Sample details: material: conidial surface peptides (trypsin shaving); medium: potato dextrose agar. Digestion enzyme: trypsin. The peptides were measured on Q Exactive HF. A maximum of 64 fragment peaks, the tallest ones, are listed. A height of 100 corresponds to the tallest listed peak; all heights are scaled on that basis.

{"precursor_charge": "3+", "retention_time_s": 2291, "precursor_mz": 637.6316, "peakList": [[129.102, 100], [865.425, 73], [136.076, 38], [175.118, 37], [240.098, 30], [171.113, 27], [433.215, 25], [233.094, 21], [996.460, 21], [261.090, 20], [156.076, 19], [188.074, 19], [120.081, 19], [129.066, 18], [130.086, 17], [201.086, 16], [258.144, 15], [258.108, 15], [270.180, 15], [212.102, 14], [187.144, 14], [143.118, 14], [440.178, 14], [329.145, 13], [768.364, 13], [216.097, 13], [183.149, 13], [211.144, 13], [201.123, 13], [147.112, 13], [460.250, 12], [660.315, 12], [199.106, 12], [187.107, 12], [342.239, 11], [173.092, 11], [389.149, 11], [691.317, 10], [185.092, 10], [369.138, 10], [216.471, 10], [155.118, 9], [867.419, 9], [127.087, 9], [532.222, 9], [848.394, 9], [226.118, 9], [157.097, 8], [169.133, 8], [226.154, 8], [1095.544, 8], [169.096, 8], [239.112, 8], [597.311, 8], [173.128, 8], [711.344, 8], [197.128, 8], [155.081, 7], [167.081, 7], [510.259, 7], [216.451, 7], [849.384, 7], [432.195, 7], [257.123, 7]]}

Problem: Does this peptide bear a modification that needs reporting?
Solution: No, none.

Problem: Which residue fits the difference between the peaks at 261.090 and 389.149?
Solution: Peak-to-peak difference 128.059; matches glutamine (Q), residue mass 128.059.

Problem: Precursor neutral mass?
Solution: Computed: 1909.873 Da. Method: (m/z − 1.00728) × 3.

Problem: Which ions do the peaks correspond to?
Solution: 175.118: y1 +R, 460.250: y4 +AVD, 597.311: y5 +H, 711.344: y6 +N, 768.364: y7 +G, 865.425: y8 +P, 433.215: y8^2, 996.460: y9 +M, 1095.544: y10 +V, 261.090: b2 +ME, 389.149: b3 +Q, 848.394: y8-NH3, 233.094: a2, 270.180: internal AVV, 329.145: internal QEA

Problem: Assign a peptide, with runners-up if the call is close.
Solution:
#1 MEQQEAVVMPGNHAVDR (prob. 99%)

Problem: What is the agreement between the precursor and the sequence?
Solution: Since the calculated m/z is 637.6331, the error works out to -2.4 ppm.

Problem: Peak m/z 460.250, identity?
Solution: The annotation at m/z 460.250 is y4, which stands for the last 4 residues (AVDR), charge 1+.

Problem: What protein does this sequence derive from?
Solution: RNA polymerase II degradation factor 1 (ABL_01694, A0A117DWH9, Aspergillus niger), residues 418 to 434; the same sequence is also encoded elsewhere (other genes: 7).